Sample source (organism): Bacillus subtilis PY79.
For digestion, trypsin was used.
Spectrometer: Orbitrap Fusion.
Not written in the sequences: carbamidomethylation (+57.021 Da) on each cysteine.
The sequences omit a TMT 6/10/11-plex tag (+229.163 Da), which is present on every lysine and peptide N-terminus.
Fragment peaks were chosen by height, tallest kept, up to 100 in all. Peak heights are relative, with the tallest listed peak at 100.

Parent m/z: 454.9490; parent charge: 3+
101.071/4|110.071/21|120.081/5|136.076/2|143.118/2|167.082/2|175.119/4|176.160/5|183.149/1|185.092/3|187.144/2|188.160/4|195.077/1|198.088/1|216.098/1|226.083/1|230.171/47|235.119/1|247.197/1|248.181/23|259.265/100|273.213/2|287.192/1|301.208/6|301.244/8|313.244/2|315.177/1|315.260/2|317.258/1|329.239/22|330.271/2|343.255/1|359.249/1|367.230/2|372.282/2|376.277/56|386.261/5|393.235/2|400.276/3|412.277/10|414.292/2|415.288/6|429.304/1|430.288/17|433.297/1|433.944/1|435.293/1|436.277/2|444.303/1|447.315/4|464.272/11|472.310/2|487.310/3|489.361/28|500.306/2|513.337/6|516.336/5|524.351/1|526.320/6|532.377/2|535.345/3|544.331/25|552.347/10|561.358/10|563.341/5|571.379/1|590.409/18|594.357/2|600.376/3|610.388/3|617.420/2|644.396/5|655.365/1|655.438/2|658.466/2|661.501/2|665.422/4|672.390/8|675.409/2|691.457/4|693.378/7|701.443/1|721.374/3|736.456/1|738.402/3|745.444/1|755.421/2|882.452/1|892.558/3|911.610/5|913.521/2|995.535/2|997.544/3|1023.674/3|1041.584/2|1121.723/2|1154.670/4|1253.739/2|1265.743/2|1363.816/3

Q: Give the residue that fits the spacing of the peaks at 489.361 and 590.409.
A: Subtraction gives 101.048, which matches the residue mass of threonine (T) (101.048).

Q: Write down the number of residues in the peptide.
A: 8 residues in total.

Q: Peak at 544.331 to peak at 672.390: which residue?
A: The spacing of 128.059 matches glutamine (Q), whose residue mass is 128.059.

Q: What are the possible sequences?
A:
* VTNQTTLK, firm, 99%

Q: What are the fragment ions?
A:
  101.071 Imm-Q
  230.171 whole tag
  287.192 y3-NH3++
  301.244 a1
  329.239 b1
  359.249 y1-NH3
  376.277 y1
  412.277 b2-H2O
  430.288 b2
  489.361 y2
  516.336 a3
  526.320 b3-H2O
  544.331 b3
  590.409 y3
  644.396 a4
  655.365 b4-NH3
  672.390 b4
  691.457 y4
  755.421 b5-H2O